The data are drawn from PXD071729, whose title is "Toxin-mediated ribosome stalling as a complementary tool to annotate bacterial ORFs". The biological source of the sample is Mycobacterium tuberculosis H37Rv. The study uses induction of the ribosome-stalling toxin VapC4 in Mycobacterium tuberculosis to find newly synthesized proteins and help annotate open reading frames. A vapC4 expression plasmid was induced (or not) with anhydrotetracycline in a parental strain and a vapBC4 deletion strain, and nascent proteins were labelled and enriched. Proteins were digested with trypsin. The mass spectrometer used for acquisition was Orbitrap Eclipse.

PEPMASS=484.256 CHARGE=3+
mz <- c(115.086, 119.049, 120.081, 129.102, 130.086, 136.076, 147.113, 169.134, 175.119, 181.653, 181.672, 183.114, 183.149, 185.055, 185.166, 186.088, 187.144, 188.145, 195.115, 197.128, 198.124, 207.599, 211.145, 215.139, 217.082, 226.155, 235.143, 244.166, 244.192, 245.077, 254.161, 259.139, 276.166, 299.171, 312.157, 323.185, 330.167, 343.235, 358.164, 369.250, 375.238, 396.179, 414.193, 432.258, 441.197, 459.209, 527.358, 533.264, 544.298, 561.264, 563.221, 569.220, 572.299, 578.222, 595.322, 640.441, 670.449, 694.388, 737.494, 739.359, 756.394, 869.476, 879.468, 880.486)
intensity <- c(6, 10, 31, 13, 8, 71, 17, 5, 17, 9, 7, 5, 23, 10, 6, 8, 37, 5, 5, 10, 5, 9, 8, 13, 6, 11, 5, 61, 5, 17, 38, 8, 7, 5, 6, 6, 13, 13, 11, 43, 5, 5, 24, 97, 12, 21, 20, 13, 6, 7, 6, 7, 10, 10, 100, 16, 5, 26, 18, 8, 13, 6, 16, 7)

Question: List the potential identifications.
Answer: TLDEIGQVYGVTR (confidence 0.99)

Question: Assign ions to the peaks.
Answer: imm(Y) at 136.076, y1 at 175.119, internal GQ at 186.088, a2 at 187.144, a2 isotope at 188.145, b2-H2O at 197.128, b2 at 215.139, internal DE-CO at 217.082, internal DE at 245.077, y2-NH3 at 259.139, y2 at 276.166, internal IGQ at 299.171, b3-H2O at 312.157, b3 at 330.167, internal LDE at 358.164, y3 at 375.238, y4 at 432.258, b4-H2O at 441.197, b4 at 459.209, a5 at 544.298, b5 at 572.299, y5 at 595.322, y6 at 694.388, b7-H2O at 739.359, y8 at 879.468

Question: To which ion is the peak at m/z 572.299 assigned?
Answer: Identity of m/z 572.299: b5 - the first 5 residues (TLDEI), charge 1+.

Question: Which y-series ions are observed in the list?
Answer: y1, y2, y3, y4, y5, y6 and y8.

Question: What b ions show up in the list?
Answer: b2, b3, b4 and b5.

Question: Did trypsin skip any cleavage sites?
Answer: No missed cleavages.